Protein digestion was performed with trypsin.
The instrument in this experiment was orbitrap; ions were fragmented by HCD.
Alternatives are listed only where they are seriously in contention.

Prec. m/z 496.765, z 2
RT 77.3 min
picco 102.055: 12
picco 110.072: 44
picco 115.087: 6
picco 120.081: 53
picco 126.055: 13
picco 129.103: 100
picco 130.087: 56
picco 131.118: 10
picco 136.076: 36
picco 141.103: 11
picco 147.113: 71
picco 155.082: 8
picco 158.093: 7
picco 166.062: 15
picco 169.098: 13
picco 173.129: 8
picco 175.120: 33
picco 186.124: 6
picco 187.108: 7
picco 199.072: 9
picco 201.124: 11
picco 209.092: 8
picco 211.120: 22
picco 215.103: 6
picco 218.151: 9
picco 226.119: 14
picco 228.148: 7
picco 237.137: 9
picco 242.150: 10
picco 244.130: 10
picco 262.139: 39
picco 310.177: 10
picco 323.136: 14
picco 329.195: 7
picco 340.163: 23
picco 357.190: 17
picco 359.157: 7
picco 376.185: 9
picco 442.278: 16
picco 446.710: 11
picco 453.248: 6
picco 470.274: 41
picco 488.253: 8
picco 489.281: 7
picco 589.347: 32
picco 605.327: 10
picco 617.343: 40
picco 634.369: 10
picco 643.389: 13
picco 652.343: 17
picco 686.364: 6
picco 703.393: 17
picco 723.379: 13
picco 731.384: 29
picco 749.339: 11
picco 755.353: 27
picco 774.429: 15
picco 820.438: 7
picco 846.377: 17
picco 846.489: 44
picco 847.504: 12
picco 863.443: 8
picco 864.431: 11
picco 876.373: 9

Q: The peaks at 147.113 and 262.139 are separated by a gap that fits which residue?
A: Peak-to-peak difference 115.026; matches aspartate (D), residue mass 115.027.

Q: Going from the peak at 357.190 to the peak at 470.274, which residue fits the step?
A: The spacing of 113.084 matches leucine or isoleucine (L/I), whose residue mass is 113.084.

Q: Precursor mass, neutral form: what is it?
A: 991.515 Da, calculated as (m/z − 1.00728) × 2.

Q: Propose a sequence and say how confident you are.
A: ARELFNDK
ID confidence: 99%

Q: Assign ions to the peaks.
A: 129.10 is y1-18, 147.11 is y1, 130.09 is y1-17, 120.08 is F immonium, 470.27 is b4, 617.34 is b5, 262.14 is y2, 589.35 is a5, 731.38 is b6, 340.16 is b3-17, 211.12 is b2-17, 703.39 is a6, 357.19 is b3, 442.28 is a4, 102.06 is E immonium, 244.13 is y2-18, 376.19 is y3, 488.25 is p-17^2+, 329.20 is a3, 359.16 is y3-17, 228.15 is b2, 453.25 is b4-17